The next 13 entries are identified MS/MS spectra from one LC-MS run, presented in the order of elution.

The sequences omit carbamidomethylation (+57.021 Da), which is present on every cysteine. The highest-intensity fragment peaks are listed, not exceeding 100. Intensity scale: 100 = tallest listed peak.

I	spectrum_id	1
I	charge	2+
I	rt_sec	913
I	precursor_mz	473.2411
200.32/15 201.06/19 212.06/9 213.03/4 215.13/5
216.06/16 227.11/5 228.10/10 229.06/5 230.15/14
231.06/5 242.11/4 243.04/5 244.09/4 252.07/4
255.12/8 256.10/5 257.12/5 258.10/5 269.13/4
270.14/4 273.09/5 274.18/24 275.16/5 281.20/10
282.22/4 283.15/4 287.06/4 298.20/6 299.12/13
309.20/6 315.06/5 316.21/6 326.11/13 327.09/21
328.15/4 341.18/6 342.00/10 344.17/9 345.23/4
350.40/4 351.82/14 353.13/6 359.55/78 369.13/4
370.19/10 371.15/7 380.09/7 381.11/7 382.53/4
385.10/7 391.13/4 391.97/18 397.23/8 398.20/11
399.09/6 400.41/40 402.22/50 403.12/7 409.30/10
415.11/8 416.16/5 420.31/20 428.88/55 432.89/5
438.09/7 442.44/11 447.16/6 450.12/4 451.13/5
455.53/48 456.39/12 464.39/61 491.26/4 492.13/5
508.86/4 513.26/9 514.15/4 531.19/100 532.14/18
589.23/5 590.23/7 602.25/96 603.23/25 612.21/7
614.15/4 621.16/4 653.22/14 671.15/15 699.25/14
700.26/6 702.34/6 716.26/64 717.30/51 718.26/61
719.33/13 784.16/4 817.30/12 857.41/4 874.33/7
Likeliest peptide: AGTNAEQVR, probability 0.99
Modifications: none | Calculated monoisotopic mass: 944.4676 Da | Explained intensity: 42% | Bond coverage: 7 of 8 | Measured neutral mass: 944.468 Da
Identified fragments: 274.18: y2 | 402.22: y3 | 531.19: y4 | 602.25: y5 | 716.26: y6 | 817.30: y7 | 409.30: y7(2+) | 874.33: y8 | 230.15: b3 | 344.17: b4 | 415.11: b5 | 513.26: y4-H2O | 699.25: y6-NH3 | 857.41: y8-NH3 | 212.06: b3-H2O | 326.11: b4-H2O | 327.09: b4-NH3 | 397.23: b5-H2O | 398.20: b5-NH3 | 464.39: precursor-H2O(2+) | 403.12: y3+i | 532.14: y4+i | 603.23: y5+i | 700.26: y6-NH3+i

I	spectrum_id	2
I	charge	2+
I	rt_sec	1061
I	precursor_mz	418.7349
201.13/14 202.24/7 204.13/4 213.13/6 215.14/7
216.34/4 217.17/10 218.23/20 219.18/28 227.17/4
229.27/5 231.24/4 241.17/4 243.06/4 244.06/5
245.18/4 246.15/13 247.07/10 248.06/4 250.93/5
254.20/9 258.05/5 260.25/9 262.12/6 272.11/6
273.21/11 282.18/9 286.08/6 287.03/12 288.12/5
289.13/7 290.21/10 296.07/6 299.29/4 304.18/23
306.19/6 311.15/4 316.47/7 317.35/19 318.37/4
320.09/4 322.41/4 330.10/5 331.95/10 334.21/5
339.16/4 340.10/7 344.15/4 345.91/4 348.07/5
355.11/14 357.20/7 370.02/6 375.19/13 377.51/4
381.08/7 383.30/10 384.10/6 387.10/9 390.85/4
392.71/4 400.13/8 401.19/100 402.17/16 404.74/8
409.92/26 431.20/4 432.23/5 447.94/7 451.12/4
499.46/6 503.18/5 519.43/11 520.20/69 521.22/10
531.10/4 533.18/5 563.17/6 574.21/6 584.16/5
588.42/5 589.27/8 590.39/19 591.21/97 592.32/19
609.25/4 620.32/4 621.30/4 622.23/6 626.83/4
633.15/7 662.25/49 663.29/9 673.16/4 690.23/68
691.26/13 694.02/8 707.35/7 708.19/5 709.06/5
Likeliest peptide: FRTDAVK, probability 0.90
Modifications: none | Calculated monoisotopic mass: 835.4552 Da | Explained intensity: 34% | Bond coverage: 5 of 6 | Measured neutral mass: 835.455 Da
Identified fragments: 246.15: y2 | 432.23: y4 | 304.18: b2 | 520.20: b4 | 591.21: b5 | 690.23: b6 | 287.03: b2-NH3 | 387.10: b3-H2O | 503.18: b4-NH3 | 574.21: b5-NH3 | 409.92: precursor-H2O(2+) | 521.22: b4+i | 592.32: b5+i | 691.26: b6+i

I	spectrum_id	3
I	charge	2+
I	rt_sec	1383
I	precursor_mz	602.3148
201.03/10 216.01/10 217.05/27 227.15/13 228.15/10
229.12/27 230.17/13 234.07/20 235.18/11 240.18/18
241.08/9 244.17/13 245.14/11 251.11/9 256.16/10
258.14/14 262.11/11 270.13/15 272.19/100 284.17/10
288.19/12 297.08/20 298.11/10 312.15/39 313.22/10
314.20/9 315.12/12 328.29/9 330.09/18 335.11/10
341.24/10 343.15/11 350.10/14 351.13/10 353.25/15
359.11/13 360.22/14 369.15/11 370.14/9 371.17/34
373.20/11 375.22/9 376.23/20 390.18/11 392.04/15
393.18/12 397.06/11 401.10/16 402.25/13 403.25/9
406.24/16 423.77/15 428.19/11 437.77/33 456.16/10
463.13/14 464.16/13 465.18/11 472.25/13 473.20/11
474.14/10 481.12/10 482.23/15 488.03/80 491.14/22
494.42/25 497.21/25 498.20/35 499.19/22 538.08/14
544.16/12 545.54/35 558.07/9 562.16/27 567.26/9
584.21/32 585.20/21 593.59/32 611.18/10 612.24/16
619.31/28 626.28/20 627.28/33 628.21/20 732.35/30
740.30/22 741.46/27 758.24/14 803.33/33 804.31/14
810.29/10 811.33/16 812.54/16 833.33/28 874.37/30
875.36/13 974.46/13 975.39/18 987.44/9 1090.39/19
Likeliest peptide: DTLAAIKDNDK, probability 0.99
Modifications: none | Calculated monoisotopic mass: 1202.6143 Da | Explained intensity: 24% | Bond coverage: 8 of 10 | Measured neutral mass: 1202.615 Da
Identified fragments: 262.11: y2 | 376.23: y3 | 491.14: y4 | 619.31: y5 | 732.35: y6 | 803.33: y7 | 874.37: y8 | 437.77: y8(2+) | 987.44: y9 | 217.05: b2 | 330.09: b3 | 401.10: b4 | 472.25: b5 | 359.11: y3-NH3 | 312.15: b3-H2O | 567.26: b6-H2O | 811.33: b8-NH3 | 593.59: precursor-H2O(2+) | 804.31: y7+i | 875.36: y8+i

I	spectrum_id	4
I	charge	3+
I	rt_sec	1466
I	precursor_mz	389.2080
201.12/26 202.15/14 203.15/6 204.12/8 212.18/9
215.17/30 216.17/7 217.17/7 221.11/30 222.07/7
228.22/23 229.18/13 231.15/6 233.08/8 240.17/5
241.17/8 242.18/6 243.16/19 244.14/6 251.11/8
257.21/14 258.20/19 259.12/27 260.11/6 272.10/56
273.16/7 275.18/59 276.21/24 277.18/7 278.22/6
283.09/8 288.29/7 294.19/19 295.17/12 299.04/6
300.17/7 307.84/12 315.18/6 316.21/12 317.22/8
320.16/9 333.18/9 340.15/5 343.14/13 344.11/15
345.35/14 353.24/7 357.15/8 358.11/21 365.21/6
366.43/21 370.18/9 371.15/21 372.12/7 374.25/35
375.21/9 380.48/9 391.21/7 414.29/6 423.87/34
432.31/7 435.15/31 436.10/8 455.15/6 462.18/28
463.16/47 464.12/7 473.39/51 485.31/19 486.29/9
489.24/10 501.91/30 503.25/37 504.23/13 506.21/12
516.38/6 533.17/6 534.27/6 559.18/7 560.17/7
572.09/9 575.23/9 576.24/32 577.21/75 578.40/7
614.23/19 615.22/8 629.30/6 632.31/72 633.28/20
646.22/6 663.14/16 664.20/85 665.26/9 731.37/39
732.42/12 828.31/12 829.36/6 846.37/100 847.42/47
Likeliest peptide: YGVDVEEVKK, probability 0.99
Modifications: none | Calculated monoisotopic mass: 1164.6027 Da | Explained intensity: 39% | Bond coverage: 8 of 9 | Measured neutral mass: 1164.602 Da
Identified fragments: 275.18: y2 | 374.25: y3 | 503.25: y4 | 632.31: y5 | 731.37: y6 | 366.43: y6(2+) | 846.37: y7 | 423.87: y7(2+) | 473.39: y8(2+) | 501.91: y9(2+) | 221.11: b2 | 320.16: b3 | 435.15: b4 | 534.27: b5 | 485.31: y4-H2O | 375.21: y3+i | 436.10: b4+i | 504.23: y4+i | 633.28: y5+i | 732.42: y6+i | 847.42: y7+i

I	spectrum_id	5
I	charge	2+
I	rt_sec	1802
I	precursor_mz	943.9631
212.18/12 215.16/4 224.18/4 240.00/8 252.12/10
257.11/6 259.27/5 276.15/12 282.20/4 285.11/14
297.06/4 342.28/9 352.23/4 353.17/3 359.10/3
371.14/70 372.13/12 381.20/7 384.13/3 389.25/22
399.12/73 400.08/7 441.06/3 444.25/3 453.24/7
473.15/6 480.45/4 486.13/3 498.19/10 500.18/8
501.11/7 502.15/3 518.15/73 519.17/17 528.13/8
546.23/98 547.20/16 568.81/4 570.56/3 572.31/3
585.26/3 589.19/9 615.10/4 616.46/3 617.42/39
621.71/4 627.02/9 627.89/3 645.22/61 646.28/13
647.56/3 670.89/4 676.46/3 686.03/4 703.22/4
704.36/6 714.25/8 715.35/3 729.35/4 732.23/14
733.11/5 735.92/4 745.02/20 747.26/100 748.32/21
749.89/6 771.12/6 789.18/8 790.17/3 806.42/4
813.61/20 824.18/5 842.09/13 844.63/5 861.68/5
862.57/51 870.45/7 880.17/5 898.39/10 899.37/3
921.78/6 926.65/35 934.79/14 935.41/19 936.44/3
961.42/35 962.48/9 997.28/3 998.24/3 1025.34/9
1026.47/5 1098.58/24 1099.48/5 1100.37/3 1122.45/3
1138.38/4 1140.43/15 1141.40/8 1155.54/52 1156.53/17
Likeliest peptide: FGGHFVSGHVDGTAEITR, probability 0.99
Modifications: none | Calculated monoisotopic mass: 1885.9071 Da | Explained intensity: 72% | Bond coverage: 14 of 17 | Measured neutral mass: 1885.912 Da
Identified fragments: 276.15: y2 | 389.25: y3 | 518.15: y4 | 589.19: y5 | 747.26: y7 | 862.57: y8 | 961.42: y9 | 1098.58: y10 | 1155.54: y11 | 745.02: y14(2+) | 813.61: y15(2+) | 842.09: y16(2+) | 399.12: b4 | 546.23: b5 | 645.22: b6 | 732.23: b7 | 789.18: b8 | 1025.34: b10 | 1140.43: b11 | 500.18: y4-H2O | 572.31: y5-NH3 | 729.35: y7-H2O | 381.20: b4-H2O | 528.13: b5-H2O | 714.25: b7-H2O | 1122.45: b11-H2O | 704.36: a7 | 898.39: a9 | 371.14: a4 or y3-H2O | 934.79: precursor-H2O(2+) | 400.08: b4+i | 519.17: y4+i | 547.20: b5+i | 646.28: b6+i | 715.35: b7-H2O+i | 733.11: b7+i | 748.32: y7+i | 790.17: b8+i | 962.48: y9+i | 1026.47: b10+i | 1099.48: y10+i | 1141.40: b11+i | 1156.53: y11+i

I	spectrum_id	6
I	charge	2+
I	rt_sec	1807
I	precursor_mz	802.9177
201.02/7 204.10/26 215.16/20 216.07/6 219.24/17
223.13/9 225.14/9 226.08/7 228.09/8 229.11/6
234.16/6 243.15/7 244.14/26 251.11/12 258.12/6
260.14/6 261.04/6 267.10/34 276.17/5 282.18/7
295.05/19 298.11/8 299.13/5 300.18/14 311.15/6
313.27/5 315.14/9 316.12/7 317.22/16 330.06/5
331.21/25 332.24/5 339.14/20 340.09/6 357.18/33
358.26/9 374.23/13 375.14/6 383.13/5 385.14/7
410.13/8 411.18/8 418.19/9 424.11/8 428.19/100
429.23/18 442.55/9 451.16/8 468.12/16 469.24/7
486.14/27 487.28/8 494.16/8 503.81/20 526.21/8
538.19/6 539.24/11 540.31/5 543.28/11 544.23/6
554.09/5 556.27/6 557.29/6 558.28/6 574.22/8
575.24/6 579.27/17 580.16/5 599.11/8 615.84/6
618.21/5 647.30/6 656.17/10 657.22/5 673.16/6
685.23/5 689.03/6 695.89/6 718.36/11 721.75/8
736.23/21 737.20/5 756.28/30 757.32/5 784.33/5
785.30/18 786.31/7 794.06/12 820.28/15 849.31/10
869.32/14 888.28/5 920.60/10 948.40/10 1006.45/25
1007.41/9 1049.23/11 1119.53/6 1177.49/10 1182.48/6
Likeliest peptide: EINEIHIAEQPPSK, probability 0.99
Modifications: none | Calculated monoisotopic mass: 1603.8206 Da | Explained intensity: 46% | Bond coverage: 11 of 13 | Measured neutral mass: 1603.821 Da
Identified fragments: 234.16: y2 | 331.21: y3 | 428.19: y4 | 556.27: y5 | 685.23: y6 | 756.28: y7 | 869.32: y8 | 1006.45: y9 | 503.81: y9(2+) | 1119.53: y10 | 243.15: b2 | 357.18: b3 | 486.14: b4 | 599.11: b5 | 736.23: b6 | 849.31: b7 | 1177.49: b10 | 410.13: y4-H2O | 538.19: y5-H2O | 539.24: y5-NH3 | 225.14: b2-H2O | 339.14: b3-H2O | 468.12: b4-H2O | 718.36: b6-H2O | 215.16: a2 | 794.06: precursor-H2O(2+) | 358.26: b3+i | 429.23: y4+i | 487.28: b4+i | 540.31: y5-NH3+i | 737.20: b6+i | 757.32: y7+i | 1007.41: y9+i

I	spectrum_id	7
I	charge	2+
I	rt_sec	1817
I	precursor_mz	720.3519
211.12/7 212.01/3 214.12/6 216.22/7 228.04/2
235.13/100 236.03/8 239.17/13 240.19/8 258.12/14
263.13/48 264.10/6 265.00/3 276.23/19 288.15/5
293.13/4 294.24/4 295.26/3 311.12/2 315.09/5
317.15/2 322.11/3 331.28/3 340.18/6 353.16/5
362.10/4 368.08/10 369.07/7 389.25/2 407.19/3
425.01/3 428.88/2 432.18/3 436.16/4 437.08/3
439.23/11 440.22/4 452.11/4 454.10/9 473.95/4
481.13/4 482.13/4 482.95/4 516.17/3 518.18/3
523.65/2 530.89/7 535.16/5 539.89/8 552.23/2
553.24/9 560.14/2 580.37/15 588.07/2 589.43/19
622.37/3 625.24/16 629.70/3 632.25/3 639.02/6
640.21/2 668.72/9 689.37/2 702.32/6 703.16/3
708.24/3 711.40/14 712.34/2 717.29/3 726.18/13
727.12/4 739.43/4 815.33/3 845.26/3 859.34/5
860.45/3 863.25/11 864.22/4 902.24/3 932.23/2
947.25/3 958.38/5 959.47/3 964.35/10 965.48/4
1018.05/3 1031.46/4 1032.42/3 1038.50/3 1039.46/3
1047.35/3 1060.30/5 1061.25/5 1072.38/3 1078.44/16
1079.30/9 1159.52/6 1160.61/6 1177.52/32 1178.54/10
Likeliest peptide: YVVNTHTWYEK, probability 0.99
Modifications: none | Calculated monoisotopic mass: 1438.6881 Da | Explained intensity: 56% | Bond coverage: 8 of 10 | Measured neutral mass: 1438.689 Da
Identified fragments: 276.23: y2 | 439.23: y3 | 625.24: y4 | 726.18: y5 | 863.25: y6 | 964.35: y7 | 1078.44: y8 | 539.89: y8(2+) | 1177.52: y9 | 589.43: y9(2+) | 263.13: b2 | 362.10: b3 | 815.33: b7 | 258.12: y2-H2O | 708.24: y5-H2O | 1159.52: y9-H2O | 580.37: y9-H2O(2+) | 560.14: b5-NH3 | 235.13: a2 | 711.40: precursor-H2O(2+) | 440.22: y3+i | 727.12: y5+i | 864.22: y6+i | 965.48: y7+i | 1079.30: y8+i | 1178.54: y9+i

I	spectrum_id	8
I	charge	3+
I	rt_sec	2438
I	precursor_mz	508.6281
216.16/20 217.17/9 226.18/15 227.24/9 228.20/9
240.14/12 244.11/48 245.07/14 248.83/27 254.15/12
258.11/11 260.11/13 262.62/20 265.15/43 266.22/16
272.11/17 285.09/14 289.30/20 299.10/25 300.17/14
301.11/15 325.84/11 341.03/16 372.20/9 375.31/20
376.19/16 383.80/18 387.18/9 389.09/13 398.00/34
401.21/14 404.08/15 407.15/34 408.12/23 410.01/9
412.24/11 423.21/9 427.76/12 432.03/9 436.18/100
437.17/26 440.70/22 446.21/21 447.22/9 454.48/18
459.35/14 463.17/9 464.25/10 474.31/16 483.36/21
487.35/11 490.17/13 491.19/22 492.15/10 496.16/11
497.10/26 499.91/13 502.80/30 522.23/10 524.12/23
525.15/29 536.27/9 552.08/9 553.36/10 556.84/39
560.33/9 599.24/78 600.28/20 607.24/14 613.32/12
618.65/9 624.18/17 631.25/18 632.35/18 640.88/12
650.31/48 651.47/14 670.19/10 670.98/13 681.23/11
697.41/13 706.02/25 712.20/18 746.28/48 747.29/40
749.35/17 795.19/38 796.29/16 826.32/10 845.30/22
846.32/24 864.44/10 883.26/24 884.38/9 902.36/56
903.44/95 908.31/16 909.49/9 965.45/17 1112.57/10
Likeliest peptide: IANLFTDVPHLRK, probability 0.90
Modifications: none | Calculated monoisotopic mass: 1522.8620 Da | Explained intensity: 15% | Bond coverage: 8 of 12 | Measured neutral mass: 1522.862 Da
Identified fragments: 553.36: y4 | 650.31: y5 | 749.35: y6 | 375.31: y6(2+) | 864.44: y7 | 965.45: y8 | 483.36: y8(2+) | 1112.57: y9 | 556.84: y9(2+) | 613.32: y10(2+) | 706.02: y12(2+) | 299.10: b3 | 412.24: b4 | 502.80: precursor-H2O(3+) | 651.47: y5+i

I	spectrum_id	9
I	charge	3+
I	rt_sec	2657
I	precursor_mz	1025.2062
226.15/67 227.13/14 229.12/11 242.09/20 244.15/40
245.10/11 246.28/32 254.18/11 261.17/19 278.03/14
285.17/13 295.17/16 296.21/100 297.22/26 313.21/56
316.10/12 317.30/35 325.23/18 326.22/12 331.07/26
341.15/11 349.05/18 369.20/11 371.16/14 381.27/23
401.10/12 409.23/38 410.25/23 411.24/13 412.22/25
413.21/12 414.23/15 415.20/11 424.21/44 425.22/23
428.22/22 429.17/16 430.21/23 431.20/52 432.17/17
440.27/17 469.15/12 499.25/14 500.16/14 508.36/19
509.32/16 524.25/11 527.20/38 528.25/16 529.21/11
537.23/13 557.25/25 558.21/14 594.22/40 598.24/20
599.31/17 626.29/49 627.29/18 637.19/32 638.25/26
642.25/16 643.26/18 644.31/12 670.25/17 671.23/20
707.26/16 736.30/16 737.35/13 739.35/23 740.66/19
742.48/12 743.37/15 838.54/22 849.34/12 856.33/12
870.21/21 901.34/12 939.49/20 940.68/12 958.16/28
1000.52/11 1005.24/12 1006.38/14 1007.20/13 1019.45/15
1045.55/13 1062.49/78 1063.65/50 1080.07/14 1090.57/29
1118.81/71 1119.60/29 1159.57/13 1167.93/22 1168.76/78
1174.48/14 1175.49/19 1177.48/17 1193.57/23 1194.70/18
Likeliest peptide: SDKPVVIVGSMRPSTAISADGPSNLYNAVK, probability 0.99
Modifications: none | Calculated monoisotopic mass: 3072.5914 Da | Explained intensity: 32% | Bond coverage: 15 of 29 | Measured neutral mass: 3072.597 Da
Identified fragments: 246.28: y2 | 317.30: y3 | 431.20: y4 | 594.22: y5 | 707.26: y6 | 1062.49: y10 | 1177.48: y11 | 1118.81: y22(2+) | 331.07: b3 | 428.22: b4 | 527.20: b5 | 626.29: b6 | 739.35: b7 | 838.54: b8 | 557.25: b11(2+) | 870.21: b17(2+) | 1006.38: b20(2+) | 229.12: y2-NH3 | 499.25: a5 | 1019.45: precursor-H2O(3+) | 432.17: y4+i | 528.25: b5+i | 627.29: b6+i | 1063.65: y10+i

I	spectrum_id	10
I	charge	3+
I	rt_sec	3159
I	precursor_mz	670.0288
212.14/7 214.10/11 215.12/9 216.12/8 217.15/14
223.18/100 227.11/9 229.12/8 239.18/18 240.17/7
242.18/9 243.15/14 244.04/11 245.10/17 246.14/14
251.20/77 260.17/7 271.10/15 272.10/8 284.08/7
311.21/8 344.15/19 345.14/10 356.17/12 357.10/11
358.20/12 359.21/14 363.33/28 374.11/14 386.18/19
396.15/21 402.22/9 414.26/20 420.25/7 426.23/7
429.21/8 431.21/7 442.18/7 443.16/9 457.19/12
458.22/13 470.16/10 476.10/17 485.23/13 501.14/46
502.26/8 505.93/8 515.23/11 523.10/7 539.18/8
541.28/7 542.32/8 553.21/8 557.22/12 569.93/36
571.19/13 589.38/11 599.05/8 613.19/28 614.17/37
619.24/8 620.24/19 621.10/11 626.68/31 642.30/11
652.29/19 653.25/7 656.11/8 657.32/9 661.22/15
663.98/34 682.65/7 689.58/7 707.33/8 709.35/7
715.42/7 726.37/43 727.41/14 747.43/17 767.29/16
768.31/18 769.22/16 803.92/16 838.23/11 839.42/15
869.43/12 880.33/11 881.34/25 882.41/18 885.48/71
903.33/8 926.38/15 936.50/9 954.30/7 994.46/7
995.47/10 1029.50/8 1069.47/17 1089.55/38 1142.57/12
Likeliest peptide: GTGWIEILGAGM[+15.9949]VHPNVLK, probability 0.90
Modifications: oxidation on M12 | Calculated monoisotopic mass: 2007.0612 Da | Explained intensity: 16% | Bond coverage: 10 of 18 | Measured neutral mass: 2007.065 Da
Identified fragments: 260.17: y2 | 359.21: y3 | 707.33: y6 | 505.93: y9(2+) | 541.28: y10(2+) | 569.93: y11(2+) | 626.68: y12(2+) | 747.43: y14(2+) | 803.92: y15(2+) | 402.22: b4 | 515.23: b5 | 768.31: b15(2+) | 242.18: y2-H2O | 243.15: y2-NH3 | 936.50: y8-NH3 | 663.98: precursor-H2O(3+)

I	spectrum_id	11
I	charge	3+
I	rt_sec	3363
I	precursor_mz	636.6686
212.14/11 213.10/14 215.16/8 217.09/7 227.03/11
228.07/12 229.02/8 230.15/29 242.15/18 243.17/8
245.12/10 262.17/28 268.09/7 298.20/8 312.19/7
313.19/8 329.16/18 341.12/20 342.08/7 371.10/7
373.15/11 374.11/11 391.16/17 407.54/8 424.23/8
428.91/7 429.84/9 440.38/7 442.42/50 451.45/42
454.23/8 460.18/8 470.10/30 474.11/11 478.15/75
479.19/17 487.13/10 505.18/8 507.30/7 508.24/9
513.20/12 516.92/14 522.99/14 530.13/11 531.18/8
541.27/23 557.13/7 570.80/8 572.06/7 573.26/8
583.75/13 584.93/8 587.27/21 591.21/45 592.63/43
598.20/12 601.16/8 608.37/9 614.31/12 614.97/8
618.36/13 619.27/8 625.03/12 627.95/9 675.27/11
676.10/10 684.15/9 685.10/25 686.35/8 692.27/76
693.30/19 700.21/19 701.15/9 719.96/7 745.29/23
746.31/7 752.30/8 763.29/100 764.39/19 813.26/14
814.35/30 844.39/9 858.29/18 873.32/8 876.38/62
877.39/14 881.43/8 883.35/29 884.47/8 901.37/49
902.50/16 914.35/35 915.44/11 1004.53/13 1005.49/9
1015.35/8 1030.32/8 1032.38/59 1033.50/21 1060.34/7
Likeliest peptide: TQVLVPNELTQSFFER, probability 0.99
Modifications: none | Calculated monoisotopic mass: 1906.9789 Da | Explained intensity: 17% | Bond coverage: 10 of 15 | Measured neutral mass: 1906.984 Da
Identified fragments: 451.45: y3 | 598.20: y4 | 813.26: y6 | 914.35: y7 | 230.15: b2 | 329.16: b3 | 442.42: b4 | 541.27: b5 | 752.30: b7 | 881.43: b8 | 212.14: b2-H2O | 213.10: b2-NH3 | 312.19: b3-NH3 | 424.23: b4-H2O | 915.44: y7+i

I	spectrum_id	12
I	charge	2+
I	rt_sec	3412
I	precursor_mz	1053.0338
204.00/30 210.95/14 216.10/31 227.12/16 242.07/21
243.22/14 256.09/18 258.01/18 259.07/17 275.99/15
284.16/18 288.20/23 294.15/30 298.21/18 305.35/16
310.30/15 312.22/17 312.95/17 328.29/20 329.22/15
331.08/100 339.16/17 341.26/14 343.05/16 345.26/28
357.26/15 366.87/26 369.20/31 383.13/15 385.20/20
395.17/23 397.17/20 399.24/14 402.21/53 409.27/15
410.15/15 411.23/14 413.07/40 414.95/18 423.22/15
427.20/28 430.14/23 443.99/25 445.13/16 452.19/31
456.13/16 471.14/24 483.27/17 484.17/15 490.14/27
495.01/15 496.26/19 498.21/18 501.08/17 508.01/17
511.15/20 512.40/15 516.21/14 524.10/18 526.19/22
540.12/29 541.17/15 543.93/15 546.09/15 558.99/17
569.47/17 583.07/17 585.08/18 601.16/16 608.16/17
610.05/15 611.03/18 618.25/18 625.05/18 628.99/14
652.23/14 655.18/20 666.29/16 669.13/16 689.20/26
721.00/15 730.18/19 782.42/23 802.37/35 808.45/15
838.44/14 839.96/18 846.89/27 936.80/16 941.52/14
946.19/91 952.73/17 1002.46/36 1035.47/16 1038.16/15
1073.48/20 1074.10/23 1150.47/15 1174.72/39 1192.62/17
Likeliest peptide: DVPTIGFLAHVDTATDFTGK, probability 0.99
Modifications: none | Calculated monoisotopic mass: 2104.0477 Da | Explained intensity: 18% | Bond coverage: 9 of 19 | Measured neutral mass: 2104.053 Da
Identified fragments: 204.00: y2 | 452.19: y4 | 946.19: y18(2+) | 312.22: b3 | 413.07: b4 | 526.19: b5 | 583.07: b6 | 730.18: b7 | 1150.47: b11 | 294.15: b3-H2O | 395.17: b4-H2O | 284.16: a3 | 385.20: a4 | 498.21: a5

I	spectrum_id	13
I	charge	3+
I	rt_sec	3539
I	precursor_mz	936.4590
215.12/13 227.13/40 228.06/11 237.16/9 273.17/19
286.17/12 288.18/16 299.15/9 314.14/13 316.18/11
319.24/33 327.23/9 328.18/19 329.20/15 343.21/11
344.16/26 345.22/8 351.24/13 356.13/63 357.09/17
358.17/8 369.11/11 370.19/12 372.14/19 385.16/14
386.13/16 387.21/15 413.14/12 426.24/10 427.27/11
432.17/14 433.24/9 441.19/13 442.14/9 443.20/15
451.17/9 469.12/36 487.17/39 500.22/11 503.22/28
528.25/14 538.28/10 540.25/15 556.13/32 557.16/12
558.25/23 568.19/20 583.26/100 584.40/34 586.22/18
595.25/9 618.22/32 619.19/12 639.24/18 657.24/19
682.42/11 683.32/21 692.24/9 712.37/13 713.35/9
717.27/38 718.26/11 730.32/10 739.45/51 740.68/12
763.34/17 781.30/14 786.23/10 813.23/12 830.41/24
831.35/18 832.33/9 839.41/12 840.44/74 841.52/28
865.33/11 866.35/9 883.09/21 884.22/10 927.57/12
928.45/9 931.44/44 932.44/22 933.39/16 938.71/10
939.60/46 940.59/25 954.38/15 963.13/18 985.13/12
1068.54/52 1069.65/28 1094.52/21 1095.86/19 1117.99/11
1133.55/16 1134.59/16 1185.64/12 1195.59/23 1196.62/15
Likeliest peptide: LSPEEPETPGLTMTETYTLVDALGDK, probability 0.99
Modifications: none | Calculated monoisotopic mass: 2806.3470 Da | Explained intensity: 21% | Bond coverage: 11 of 25 | Measured neutral mass: 2806.355 Da
Identified fragments: 319.24: y3 | 432.17: y4 | 503.22: y5 | 618.22: y6 | 717.27: y7 | 830.41: y8 | 931.44: y9 | 1094.52: y10 | 1195.59: y11 | 963.13: y18(2+) | 556.13: b5 | 865.33: b8-H2O | 528.25: a5 | 557.16: b5+i | 619.19: y6+i | 718.26: y7+i | 932.44: y9+i | 1196.62: y11+i

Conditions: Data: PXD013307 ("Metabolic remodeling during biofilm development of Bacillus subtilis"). The analysed material came from Bacillus subtilis subsp. subtilis NCIB 3610 = ATCC 6051 = DSM 10. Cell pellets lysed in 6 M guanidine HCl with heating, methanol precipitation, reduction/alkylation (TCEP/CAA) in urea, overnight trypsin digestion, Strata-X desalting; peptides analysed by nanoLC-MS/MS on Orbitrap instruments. Sample details: strain: NCIB 3610; material: pellicle biofilm cells; time: 32 h. Protein cleavage by trypsin. The experiment used HCD for fragmentation. Low-resolution MS/MS; allow 0.5 m/z on fragment masses.